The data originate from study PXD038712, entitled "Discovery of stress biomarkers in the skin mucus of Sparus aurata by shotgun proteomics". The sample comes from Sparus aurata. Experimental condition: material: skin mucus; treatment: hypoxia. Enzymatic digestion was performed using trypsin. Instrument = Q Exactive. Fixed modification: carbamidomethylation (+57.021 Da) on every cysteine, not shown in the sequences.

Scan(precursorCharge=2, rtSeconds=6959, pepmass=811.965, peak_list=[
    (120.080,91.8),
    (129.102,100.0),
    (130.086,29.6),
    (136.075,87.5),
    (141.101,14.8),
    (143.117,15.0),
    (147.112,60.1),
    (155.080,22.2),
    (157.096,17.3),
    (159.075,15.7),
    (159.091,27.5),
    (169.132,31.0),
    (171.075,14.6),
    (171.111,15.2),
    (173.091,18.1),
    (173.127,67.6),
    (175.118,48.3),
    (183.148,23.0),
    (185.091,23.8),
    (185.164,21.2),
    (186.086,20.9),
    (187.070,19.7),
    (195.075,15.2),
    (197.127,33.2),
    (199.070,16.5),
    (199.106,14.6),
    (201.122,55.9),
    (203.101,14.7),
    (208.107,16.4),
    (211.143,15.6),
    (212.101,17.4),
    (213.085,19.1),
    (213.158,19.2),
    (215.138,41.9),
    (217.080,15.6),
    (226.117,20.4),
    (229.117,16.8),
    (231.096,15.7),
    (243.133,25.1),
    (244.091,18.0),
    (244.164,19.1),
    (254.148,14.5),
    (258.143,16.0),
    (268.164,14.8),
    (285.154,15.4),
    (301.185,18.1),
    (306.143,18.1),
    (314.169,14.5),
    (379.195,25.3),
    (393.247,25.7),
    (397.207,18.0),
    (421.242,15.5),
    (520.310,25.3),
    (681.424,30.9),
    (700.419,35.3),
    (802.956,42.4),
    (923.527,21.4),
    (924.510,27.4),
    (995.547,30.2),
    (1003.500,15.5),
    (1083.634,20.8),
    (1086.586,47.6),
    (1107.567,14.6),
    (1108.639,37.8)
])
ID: ELATVLADQPGLLGPK picked at isotope +1 [fairly high, 90%]
Modifications: none
Elemental formula: C73H124N18O23
Monoisotopic mass: 1620.9087 Da
Explained intensity: 27%
Measured neutral mass: 1621.915 Da (M+1 peak)
Peaks accounted for:
129.102  y1-H2O
130.086  y1-NH3
147.112  y1
215.138  a2
243.133  b2
244.164  y2
268.164  int PGL
301.185  y3
314.169  b3
397.207  b4-H2O
681.424  y7
924.510  y9
995.547  y10
1108.639  y11